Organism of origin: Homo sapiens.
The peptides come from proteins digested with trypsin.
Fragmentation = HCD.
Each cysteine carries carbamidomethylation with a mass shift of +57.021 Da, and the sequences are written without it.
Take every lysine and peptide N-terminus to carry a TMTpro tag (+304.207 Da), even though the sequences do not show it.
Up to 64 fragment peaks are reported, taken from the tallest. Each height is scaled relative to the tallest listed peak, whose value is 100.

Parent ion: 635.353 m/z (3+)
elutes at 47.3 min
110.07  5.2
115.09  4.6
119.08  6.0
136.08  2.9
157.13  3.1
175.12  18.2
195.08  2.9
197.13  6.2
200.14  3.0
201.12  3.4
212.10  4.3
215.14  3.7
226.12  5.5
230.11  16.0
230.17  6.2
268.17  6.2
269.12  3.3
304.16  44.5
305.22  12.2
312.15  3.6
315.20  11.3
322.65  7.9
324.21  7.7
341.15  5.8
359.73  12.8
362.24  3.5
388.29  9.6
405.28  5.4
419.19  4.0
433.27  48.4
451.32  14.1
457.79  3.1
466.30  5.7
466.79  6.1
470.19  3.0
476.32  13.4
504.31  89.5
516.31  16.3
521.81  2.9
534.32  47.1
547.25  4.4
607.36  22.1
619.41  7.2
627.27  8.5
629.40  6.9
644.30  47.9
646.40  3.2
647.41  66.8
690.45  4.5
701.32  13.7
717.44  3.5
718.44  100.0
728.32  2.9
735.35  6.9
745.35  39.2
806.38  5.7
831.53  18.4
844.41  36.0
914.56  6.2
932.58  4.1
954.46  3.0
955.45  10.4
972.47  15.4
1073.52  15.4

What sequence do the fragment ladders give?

Precursor m/z = 635.353, charge = 3+, neutral mass = 1903.037 Da.

y ladder, starting at 19.018 for water plus a proton, read from the C-terminus:
y1 175.12: +156.10 = R
y2 304.16: +129.04 = E
y3 419.19: +115.03 = D
y4 547.25: +128.06 = Q
y5 644.30: +97.05 = P
y6 745.35: +101.05 = T
y7 844.41: +99.06 = V
y8 972.47: +128.06 = Q
y9 1073.52: +101.05 = T
End of the y ladder to MH+: 830.52 = an unresolved gap

Reading from the N-terminal end, the b series starts at a proton (1.007):
b1 362.24: +361.23 = G with the terminal +304.21
b2 433.27: +71.03 = A
b3 534.32: +101.05 = T
b4 647.41: +113.09 = L/I
b5 718.44: +71.03 = A
b6 831.53: +113.09 = L/I
b7 932.58: +101.05 = T

GATLALTQVTPQDER is the matched peptide, and its calculated mass is 1903.034 Da. The ladders do not distinguish L from I.

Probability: 99%
Peak assignments: 175.12 y1, 304.16 y2, 419.19 y3, 547.25 y4, 644.30 y5, 322.65 y5++, 745.35 y6, 844.41 y7, 972.47 y8, 1073.52 y9, 362.24 b1, 433.27 b2, 534.32 b3, 647.41 b4, 718.44 b5, 831.53 b6, 932.58 b7, 627.27 y5-NH3, 728.32 y6-NH3, 954.46 y8-H2O, 955.45 y8-NH3, 516.31 b3-H2O, 629.40 b4-H2O, 914.56 b7-H2O, 405.28 a2, 619.41 a4, 690.45 a5, 197.13 int. TL-H2O, 201.12 int. VT, 212.10 int. TQ-H2O, 215.14 int. TL, 226.12 int. PQ, 230.11 int. TQ, 341.15 int. PQD, 470.19 int. PQDE, 305.22 cleaved tag